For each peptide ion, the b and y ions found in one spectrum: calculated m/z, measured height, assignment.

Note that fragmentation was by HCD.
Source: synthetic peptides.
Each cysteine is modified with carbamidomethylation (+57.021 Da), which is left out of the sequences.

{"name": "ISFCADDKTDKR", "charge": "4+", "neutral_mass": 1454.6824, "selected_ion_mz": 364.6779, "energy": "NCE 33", "data": [[175.119, 31, "y1"], [201.123, 4, "b2"], [260.148, 2, "y4²⁺"], [303.214, 100, "y2"], [324.195, 8, "y5²⁺"], [381.709, 13, "y6²⁺"], [418.241, 8, "y3"], [439.222, 8, "y7²⁺"], [474.741, 11, "y8²⁺"], [519.289, 21, "y4"], [554.756, 14, "y9²⁺"], [647.383, 11, "y5"], [762.410, 8, "y6"], [877.437, 9, "y7"], [948.474, 4, "y8"]]}

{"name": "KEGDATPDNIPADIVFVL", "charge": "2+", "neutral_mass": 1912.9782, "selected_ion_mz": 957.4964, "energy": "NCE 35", "data": [[132.102, 3, "y1"], [231.170, 20, "y2"], [258.145, 2, "b2"], [315.166, 1, "b3"], [378.239, 3, "y3"], [430.193, 5, "b4"], [464.704, 8, "b9²⁺"], [501.230, 9, "b5"], [521.246, 15, "b10²⁺"], [569.772, 4, "b11²⁺"], [602.278, 46, "b6"], [605.291, 1, "b12²⁺"], [662.804, 40, "b13²⁺"], [699.331, 2, "b7"], [719.346, 17, "b14²⁺"], [768.881, 5, "b15²⁺"], [814.358, 7, "b8"], [842.415, 1, "b16²⁺"], [873.508, 2, "y8"], [928.401, 23, "b9"], [1041.485, 100, "b10"], [1209.575, 2, "b12"], [1324.602, 26, "b13"], [1437.686, 5, "b14"], [1536.754, 2, "b15"]]}

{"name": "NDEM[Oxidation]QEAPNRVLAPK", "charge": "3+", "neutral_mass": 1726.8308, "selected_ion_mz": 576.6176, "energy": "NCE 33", "data": [[147.113, 14, "y1"], [230.077, 34, "b2"], [244.166, 100, "y2"], [315.203, 23, "y3"], [359.120, 15, "b3"], [399.253, 1, "y7²⁺"], [428.287, 5, "y4"], [447.780, 37, "y8²⁺"], [483.298, 47, "y9²⁺"], [506.155, 4, "b4"], [527.355, 2, "y5"], [547.819, 37, "y10²⁺"], [611.849, 41, "y11²⁺"], [683.456, 1, "y6"], [685.366, 36, "y12²⁺"], [749.888, 22, "y13²⁺"], [763.256, 2, "b6"], [797.499, 1, "y7"], [807.401, 12, "y14²⁺"], [894.552, 22, "y8"], [965.589, 11, "y9"], [1094.632, 5, "y10"], [1222.690, 3, "y11"]]}